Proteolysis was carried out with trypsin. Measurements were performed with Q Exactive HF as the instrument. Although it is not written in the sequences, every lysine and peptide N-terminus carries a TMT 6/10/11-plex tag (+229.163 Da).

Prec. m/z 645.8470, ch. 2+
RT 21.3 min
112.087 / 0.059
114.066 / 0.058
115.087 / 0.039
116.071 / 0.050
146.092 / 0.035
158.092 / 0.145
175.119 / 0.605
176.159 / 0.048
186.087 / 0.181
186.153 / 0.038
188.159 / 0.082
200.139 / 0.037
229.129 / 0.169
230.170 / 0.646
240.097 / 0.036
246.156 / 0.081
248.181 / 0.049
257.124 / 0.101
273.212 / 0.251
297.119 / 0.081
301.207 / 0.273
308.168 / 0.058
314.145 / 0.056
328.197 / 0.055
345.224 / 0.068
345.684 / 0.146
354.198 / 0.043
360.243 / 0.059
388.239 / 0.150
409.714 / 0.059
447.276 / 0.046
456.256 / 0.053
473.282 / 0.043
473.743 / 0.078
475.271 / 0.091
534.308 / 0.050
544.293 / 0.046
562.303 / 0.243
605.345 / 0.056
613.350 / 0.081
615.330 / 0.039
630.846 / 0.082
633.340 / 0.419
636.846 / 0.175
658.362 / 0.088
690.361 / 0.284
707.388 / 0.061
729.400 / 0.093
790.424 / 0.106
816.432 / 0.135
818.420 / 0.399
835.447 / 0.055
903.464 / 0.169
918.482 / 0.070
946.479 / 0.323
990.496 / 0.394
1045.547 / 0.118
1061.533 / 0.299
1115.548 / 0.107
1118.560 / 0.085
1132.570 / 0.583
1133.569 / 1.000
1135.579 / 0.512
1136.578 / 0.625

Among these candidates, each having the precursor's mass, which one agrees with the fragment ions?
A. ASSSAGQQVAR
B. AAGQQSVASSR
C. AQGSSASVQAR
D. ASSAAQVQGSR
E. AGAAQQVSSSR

A, that is, ASSSAGQQVAR.

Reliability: high, 99%
Ions assigned: 112.09 R-17 immonium, 158.09 y1-17, 175.12 y1, 186.09 internal GQ, 229.13 y2-17, 230.17 whole tag, 246.16 y2, 257.12 internal QQ, 273.21 a1, 301.21 b1, 314.15 internal GQQ, 328.20 y3-17, 345.22 y3, 360.24 a2, 388.24 b2, 447.28 a3, 456.26 y4-17, 473.28 y4, 475.27 b3, 534.31 a4, 544.29 b4-18, 562.30 b4, 605.35 a5, 615.33 b5-18, 633.34 b5, 636.85 p-18^2, 658.36 y6, 690.36 b6, 729.40 y7, 790.42 a7, 816.43 y8, 818.42 b7, 903.46 y9, 918.48 a8, 946.48 b8, 990.50 y10, 1045.55 b9